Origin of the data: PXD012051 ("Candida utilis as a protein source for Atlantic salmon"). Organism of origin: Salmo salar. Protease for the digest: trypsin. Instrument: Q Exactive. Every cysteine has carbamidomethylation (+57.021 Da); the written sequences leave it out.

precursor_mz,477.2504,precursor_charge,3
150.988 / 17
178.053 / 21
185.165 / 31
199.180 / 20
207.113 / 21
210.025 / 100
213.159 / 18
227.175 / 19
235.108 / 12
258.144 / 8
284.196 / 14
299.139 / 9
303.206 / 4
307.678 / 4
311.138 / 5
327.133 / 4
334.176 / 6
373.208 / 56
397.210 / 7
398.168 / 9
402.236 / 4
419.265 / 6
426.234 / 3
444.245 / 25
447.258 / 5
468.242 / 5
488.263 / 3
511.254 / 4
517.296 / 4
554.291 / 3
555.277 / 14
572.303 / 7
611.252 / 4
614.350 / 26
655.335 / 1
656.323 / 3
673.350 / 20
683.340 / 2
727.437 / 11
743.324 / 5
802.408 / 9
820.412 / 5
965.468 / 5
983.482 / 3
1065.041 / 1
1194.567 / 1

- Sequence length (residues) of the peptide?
  Number of residues: 12.

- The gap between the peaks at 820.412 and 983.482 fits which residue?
  With a residue mass of 163.063, tyrosine (Y) matches the gap of 163.070.

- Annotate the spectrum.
    373.208 y3 +PEK
  444.245 y4 +A
  572.303 y5 +Q
  673.350 y6 +T
  820.412 y7 +F
  983.482 y8 +Y
  213.159 b2 +LV
  284.196 b3 +A
  447.258 b4 +Y
  258.144 y2-H2O
  426.234 y4-H2O
  554.291 y5-H2O
  555.277 y5-NH3
  655.335 y6-H2O
  656.323 y6-NH3
  802.408 y7-H2O
  965.468 y8-H2O
  185.165 a2
  419.265 a4
  207.113 AY-CO internal
  235.108 AY internal
  299.139 YY-CO internal
  311.138 YF internal
  327.133 YY internal
  334.176 VAY internal
  398.168 AYY internal

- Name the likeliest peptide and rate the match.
    LVAYYFTQAPEK (0.99)

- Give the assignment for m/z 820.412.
  m/z 820.412 = y7; the last 7 residues (FTQAPEK), charge 1+.

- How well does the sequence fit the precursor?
  That is an error of +0.3 ppm, since the calculated m/z is 477.2502.

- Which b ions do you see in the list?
  b2, b3 and b4.

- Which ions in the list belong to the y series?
  y3, y4, y5, y6, y7 and y8.